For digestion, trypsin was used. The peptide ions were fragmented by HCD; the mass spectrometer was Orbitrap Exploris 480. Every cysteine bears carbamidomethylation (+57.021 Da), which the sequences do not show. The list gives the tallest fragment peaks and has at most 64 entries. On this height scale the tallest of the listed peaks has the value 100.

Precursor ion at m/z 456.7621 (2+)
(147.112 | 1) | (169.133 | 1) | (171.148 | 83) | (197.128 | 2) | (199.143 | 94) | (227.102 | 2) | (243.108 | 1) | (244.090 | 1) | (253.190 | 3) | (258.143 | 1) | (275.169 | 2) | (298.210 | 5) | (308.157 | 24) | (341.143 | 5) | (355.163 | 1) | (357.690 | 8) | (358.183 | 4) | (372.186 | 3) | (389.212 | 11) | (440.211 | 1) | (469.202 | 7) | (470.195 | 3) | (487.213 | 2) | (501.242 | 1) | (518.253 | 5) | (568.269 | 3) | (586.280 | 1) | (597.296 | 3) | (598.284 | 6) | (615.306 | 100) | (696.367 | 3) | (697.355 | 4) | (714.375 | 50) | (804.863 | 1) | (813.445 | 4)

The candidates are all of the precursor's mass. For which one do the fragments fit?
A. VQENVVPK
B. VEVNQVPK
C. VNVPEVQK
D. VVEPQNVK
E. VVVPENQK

Best fit: E
b and y ions matched: 2 for A, 2 for B, 3 for C, 5 for D and 11 for E.

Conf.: almost certain
Peak labels:
  147.112 y1
  275.169 y2
  389.212 y3
  518.253 y4
  615.306 y5
  308.157 y5^2+
  714.375 y6
  357.690 y6^2+
  813.445 y7
  199.143 b2
  298.210 b3
  258.143 y2-NH3
  372.186 y3-NH3
  597.296 y5-H2O
  598.284 y5-NH3
  696.367 y6-H2O
  171.148 a2
  169.133 VP-CO internal
  197.128 VP internal
  227.102 PE internal
  243.108 NQ internal
  244.090 EN internal
  341.143 PEN internal
  440.211 VPEN internal
  469.202 PENQ internal